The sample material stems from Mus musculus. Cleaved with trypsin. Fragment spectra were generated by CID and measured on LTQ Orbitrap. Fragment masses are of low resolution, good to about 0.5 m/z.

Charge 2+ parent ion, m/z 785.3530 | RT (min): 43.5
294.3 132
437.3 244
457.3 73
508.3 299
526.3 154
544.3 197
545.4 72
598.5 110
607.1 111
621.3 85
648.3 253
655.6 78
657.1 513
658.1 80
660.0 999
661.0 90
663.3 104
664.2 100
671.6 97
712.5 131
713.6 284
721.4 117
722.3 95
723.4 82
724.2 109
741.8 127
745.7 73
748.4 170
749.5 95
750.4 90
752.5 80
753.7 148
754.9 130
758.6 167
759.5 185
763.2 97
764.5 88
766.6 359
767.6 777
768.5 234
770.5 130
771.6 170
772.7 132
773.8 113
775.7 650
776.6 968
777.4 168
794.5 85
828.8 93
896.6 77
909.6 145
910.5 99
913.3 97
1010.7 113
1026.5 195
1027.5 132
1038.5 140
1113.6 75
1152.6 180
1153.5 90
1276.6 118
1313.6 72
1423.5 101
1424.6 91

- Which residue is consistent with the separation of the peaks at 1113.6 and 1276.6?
  gap=163.0; residue=tyrosine (Y); residue mass=163.1

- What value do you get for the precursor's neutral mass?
  1568.691 Da, obtained as 2 × (m/z − 1.00728).

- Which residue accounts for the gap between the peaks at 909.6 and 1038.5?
  The step is 128.9; glutamate (E) has residue mass 129.0 and matches it.

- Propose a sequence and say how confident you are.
  SGLC[Carbamidomethyl]NEDHLSYFK
Est. probability: 0.99
Could also be: n/a

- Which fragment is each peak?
  y2 = 294.3 | y3 = 457.3 | y4 = 544.3 | y6 = 794.5 | y7 = 909.6 | y8 = 1038.5 | y9 = 1152.6 | y10 2+ = 657.1 | y11 2+ = 713.6 | b8 = 913.3 | b9 = 1026.5 | b10 = 1113.6 | b11 = 1276.6 | b12 2+ = 712.5 | y4-H2O = 526.3 | b8-NH3 = 896.6 | a7 = 748.4 | precursor-H2O 2+ = 776.6 | y4 iso1 = 545.4 | y7 iso1 = 910.5 | b9 iso1 = 1027.5 | y9 iso1 = 1153.5

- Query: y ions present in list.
  y2, y3, y4, y6, y7, y8, y9, y10 and y11.